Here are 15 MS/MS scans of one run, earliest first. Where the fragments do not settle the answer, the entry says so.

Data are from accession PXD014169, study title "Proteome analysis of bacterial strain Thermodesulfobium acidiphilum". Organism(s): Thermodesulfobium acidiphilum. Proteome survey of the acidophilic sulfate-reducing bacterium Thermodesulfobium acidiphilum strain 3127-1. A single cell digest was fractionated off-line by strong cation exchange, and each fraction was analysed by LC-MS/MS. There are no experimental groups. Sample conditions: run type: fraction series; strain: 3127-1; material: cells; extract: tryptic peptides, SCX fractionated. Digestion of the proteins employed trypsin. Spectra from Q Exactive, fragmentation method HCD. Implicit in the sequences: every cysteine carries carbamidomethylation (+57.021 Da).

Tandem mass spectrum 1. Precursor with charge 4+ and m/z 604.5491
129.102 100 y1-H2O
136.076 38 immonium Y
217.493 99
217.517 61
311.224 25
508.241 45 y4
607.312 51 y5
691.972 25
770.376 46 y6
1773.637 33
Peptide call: LKEEKPGIGFDASN[Deamidated]GTYVDM[Oxidation]VK, 0.60 / something else, 0.40

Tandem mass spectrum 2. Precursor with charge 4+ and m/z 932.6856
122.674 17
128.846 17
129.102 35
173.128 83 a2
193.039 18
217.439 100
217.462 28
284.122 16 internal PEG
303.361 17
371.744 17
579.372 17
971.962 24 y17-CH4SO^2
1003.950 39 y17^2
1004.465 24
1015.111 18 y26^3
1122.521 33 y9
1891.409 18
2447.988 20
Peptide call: TVPEGSIKPYEGFEADPNMADLDKPGFFTHNM[Oxidation]R as its M+1 isotope, 0.45 / TVPEGSIKPYEGFEADPNMADLDKP[Oxidation]GFFTHNMR as its M+1 isotope, 0.05 / something else, 0.50

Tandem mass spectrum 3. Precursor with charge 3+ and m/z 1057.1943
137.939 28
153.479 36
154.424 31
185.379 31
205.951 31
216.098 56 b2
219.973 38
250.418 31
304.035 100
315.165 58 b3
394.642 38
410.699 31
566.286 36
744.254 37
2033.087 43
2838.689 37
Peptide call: NTVIIM[Oxidation]TSNLGSDILLNSNVEDEKEFEK as its M+1 isotope, 0.55 / something else, 0.45

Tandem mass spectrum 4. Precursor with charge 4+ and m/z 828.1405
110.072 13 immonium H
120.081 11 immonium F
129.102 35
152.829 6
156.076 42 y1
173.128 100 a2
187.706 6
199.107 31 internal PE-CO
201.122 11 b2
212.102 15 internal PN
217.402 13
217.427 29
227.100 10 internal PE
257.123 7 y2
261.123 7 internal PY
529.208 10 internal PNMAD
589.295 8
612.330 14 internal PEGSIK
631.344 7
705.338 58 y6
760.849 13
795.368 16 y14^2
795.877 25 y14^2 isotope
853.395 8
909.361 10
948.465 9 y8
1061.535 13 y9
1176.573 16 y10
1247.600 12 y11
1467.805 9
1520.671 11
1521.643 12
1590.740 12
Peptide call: TVPEGSIKPYEGFEADPNMADLDKPGFFTH, 0.90

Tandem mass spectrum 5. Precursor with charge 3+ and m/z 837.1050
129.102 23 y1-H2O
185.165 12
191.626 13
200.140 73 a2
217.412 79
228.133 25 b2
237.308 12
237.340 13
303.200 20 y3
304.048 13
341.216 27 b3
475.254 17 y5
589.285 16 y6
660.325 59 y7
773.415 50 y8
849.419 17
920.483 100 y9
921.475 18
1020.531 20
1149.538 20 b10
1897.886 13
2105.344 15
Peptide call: NLLETYKDDGVQIVFIANGDGVK as its M+1 isotope, 0.90

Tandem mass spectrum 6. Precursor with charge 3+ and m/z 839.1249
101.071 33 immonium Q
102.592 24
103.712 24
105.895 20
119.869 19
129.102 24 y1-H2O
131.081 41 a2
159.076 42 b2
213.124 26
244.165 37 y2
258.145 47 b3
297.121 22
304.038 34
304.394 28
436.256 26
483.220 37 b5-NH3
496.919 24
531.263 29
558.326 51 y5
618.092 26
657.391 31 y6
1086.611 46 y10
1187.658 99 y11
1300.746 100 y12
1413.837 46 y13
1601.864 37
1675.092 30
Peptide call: SAVQNAASIAGMILTTNTLVADKPK as its M+1 isotope, 0.90

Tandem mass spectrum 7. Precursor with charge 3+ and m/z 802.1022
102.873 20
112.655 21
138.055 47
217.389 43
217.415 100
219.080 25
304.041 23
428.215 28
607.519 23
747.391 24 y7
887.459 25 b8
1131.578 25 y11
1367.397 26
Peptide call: KAM[Oxidation]LQDIAILTGGDVISEDVGLK as its M+2 isotope, 0.60 / something else, 0.40

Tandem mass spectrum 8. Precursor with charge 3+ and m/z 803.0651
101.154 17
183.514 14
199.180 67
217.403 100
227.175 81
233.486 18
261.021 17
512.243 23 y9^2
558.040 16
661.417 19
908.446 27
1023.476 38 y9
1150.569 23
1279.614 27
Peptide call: AEVIEVLNISEGEPGFSDEIMK as its M+1 isotope, 0.60 / something else, 0.40

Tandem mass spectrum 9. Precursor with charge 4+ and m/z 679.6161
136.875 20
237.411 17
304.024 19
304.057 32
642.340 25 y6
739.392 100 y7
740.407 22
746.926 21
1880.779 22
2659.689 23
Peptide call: VAIPANWPNSDLIGSDVIIPPPSDVK as its M+1 isotope, 0.60 / something else, 0.40

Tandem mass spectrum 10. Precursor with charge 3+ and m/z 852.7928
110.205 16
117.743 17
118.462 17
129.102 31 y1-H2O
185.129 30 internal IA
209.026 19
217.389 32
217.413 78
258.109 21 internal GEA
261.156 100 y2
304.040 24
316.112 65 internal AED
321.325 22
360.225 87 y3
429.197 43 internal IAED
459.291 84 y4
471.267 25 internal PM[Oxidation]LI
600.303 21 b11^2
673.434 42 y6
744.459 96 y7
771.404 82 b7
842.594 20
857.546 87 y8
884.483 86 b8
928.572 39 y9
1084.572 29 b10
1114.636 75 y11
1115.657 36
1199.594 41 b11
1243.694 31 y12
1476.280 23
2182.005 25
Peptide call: N[Deamidated]GKPM[Oxidation]LIIAEDLEGEALATIVVNK as its M+1 isotope, 0.90

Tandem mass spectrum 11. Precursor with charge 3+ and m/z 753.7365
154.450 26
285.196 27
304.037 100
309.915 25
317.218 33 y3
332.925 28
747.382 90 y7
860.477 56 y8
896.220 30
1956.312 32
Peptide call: AMLQDIAILTGGDVISEDVGLK as its M+1 isotope, 0.60 / something else, 0.40

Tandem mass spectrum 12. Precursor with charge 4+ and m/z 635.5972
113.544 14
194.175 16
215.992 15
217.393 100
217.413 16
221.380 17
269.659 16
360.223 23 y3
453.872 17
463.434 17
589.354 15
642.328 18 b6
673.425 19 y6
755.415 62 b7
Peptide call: N[Deamidated]GKPMLIIAEDLEGEALATIVVNK, 0.50 / something else, 0.50

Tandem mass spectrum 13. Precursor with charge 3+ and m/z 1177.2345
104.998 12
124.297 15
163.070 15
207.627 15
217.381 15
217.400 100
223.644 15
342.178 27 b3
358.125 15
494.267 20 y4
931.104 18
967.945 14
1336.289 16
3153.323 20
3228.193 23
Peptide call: INNIPDDLGTAVNVVTMVFGNM[Oxidation]GDDSATGVAFTR as its M+2 isotope, 0.35 / INNIPDDLGTAVNVVTM[Oxidation]VFGNMGDDSATGVAFTR as its M+2 isotope, 0.25 / something else, 0.40

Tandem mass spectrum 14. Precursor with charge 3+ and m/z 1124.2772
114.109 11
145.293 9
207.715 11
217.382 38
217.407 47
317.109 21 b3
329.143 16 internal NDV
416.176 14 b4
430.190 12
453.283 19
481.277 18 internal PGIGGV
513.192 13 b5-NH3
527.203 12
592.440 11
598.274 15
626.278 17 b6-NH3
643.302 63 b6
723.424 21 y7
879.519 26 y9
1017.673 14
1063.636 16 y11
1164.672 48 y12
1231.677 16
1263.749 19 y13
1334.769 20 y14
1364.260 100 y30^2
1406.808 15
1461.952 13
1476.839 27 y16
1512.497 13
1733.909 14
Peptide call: SNDVNLPGIGGVPSETVGTVAAAVTALGVAAHLVGR as its M+1 isotope, 0.90

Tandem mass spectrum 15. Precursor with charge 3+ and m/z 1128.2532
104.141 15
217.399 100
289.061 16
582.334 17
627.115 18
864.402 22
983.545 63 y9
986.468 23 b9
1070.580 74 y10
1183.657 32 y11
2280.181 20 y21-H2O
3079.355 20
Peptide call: LPEGVEMVMPGDNINM[Oxidation]LVELISPVAIEEGLR as its M+2 isotope, 0.45 / LPEGVEMVMP[Oxidation]GDNINMLVELISPVAIEEGLR as its M+2 isotope, 0.05 / something else, 0.50